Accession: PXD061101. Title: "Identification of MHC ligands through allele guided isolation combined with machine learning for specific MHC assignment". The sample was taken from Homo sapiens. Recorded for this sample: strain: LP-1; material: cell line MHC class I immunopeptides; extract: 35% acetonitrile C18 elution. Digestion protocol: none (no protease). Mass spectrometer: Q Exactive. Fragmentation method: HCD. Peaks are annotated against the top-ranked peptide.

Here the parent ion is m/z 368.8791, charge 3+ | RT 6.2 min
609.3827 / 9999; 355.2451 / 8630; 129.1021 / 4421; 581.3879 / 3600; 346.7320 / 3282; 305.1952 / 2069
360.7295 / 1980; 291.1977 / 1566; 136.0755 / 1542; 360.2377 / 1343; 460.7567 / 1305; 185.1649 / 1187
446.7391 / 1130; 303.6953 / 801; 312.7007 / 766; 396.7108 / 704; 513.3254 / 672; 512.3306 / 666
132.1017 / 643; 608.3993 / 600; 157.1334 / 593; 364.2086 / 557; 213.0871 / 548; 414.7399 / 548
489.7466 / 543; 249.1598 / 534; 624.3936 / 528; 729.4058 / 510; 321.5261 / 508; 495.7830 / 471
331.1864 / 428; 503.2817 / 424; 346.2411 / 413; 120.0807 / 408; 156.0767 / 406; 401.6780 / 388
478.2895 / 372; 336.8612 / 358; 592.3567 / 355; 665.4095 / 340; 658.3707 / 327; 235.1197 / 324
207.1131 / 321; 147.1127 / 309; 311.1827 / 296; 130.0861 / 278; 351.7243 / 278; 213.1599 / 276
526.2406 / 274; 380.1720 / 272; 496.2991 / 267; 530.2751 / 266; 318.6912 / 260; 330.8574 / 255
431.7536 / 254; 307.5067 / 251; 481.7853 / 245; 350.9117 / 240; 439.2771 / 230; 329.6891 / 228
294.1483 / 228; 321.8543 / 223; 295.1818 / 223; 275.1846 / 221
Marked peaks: 147.1127 y1, 294.1483 y2, 530.2751 y4, 658.3707 y5, 329.6891 y5(2+), 729.4058 y6, 446.7391 y7(2+), 503.2817 y8(2+), 213.1599 b2, 129.1021 y1-H2O, 130.0861 y1-NH3, 665.4095 y6-CH4SO, 414.7399 y7-CH4SO(2+), 185.1649 a2, 136.0755 Y immonium
Putative peptide: VLYAKVHM[Oxidation]K
Est. probability: 0.90
PTMs: oxidation on M8; Elemental formula: C51H85N13O12S; Precursor error: -0.6 ppm; Explained intensity: 19%; Bonds covered: 7 of 8; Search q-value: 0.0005; Organism: Homo sapiens